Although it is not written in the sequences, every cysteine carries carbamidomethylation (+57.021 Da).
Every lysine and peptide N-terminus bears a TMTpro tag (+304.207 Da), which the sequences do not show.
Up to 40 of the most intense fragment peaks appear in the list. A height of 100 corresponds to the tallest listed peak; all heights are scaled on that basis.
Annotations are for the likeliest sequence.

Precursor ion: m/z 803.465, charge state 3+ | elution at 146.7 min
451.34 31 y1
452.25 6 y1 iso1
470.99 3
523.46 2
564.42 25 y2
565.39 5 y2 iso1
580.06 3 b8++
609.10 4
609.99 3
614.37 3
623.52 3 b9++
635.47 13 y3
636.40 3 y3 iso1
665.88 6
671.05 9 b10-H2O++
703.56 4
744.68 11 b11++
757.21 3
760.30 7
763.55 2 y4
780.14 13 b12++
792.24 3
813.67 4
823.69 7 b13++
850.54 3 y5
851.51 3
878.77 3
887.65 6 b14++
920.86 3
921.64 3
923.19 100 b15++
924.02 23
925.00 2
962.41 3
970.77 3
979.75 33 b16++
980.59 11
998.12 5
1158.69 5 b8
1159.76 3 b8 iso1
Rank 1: LEGQLEALSLEASQALK
ID confidence: fairly high
Not ruled out: none
Modifications: only the fixed ones
Monoisotopic mass: 2407.3819 Da
Intensity explained: 74%
Cleavages seen: 8 of 16
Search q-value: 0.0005
Protein: Golgin subfamily A member 3 (GOLGA3, Q08378)
Location: 417-433
Order taken from the database: L1-L8, L10-E11

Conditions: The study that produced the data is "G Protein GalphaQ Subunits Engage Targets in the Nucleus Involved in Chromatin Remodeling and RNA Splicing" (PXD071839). The material is from Homo sapiens. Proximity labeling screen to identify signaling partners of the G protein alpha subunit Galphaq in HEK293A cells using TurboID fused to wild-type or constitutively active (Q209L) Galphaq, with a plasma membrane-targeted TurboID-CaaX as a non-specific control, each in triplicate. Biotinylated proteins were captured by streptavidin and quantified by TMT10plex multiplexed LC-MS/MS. Sample details: strain: HEK293A; material: cells; extract: streptavidin pulldown of biotinylated proteins; multiplexed conditions: Galphaq(Q209L)-TurboID, Galphaq(wild type)-TurboID, TurboID-CaaX control. Cleaved with trypsin. The peptide ions were fragmented by CID; the mass spectrometer was Orbitrap Fusion. Expect fragment mass errors of up to 0.5 m/z.